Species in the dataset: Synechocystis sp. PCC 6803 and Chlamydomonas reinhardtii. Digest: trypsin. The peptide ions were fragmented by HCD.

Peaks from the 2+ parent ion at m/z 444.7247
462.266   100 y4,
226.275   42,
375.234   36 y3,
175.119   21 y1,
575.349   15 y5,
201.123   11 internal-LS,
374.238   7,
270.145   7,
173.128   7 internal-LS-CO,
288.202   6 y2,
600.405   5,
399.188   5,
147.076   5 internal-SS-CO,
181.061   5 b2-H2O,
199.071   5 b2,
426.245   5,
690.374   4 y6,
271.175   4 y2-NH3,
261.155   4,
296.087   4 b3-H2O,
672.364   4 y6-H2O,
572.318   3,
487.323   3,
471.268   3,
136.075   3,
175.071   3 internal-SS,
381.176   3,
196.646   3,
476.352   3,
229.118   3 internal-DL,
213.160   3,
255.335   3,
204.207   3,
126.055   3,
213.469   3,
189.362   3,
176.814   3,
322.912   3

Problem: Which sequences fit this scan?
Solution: [Gln->pyro-Glu]-QSDLSSLR - 0.99

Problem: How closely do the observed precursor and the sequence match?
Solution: The calculated m/z comes out at 444.7247, for an error of 0.0 ppm.

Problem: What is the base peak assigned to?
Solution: What appears at m/z 462.266 is y4, namely the last 4 residues (SSLR), charge 1+.

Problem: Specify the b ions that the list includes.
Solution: b2.

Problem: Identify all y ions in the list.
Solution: y1, y2, y3, y4, y5 and y6.